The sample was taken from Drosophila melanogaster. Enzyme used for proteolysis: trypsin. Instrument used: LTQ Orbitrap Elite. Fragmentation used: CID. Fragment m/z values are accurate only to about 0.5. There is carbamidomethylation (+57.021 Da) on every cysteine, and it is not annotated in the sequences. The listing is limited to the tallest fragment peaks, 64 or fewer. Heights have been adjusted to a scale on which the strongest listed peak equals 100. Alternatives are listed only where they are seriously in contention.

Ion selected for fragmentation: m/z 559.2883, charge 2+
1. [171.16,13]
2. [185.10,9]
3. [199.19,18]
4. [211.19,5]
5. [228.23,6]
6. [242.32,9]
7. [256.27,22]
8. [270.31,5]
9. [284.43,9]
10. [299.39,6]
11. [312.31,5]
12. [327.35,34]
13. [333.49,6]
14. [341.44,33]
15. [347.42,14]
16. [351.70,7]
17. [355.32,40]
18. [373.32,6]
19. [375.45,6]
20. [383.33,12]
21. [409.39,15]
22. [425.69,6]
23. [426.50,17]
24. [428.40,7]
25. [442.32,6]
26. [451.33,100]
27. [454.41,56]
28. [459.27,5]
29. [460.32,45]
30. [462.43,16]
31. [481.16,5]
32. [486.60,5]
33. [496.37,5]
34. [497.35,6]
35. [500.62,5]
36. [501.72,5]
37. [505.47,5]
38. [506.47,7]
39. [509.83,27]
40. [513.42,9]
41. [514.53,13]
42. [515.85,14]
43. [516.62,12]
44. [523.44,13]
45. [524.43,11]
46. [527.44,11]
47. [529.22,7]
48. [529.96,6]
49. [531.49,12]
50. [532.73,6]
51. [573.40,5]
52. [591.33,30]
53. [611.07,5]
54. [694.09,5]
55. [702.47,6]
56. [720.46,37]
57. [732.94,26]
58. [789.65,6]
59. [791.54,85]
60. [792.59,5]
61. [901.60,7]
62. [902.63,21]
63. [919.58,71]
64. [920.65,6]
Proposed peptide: VVQAEEDSLK
Probability correct: 0.99
Alternatives: n/a
PTMs: none
Molecular formula: C47H80N12O19
Precursor mass error: -3.8 ppm
Bond coverage: 7 of 9
Protein's organism: Drosophila melanogaster
Observed mass: 1116.562 Da
Stretches of unproven order: S8-K10
Fragment matches: 171.16 a2; 199.19 b2; 242.32 y2-18; 299.39 a3; 327.35 b3; 347.42 y3; 460.32 y8(2+); 462.43 y4; 509.83 y9(2+); 527.44 b5; 573.40 y5-18; 591.33 y5; 702.47 y6-18; 720.46 y6; 791.54 y7; 792.59 y7+i; 901.60 y8-18; 902.63 y8-17; 919.58 y8; 920.65 y8+i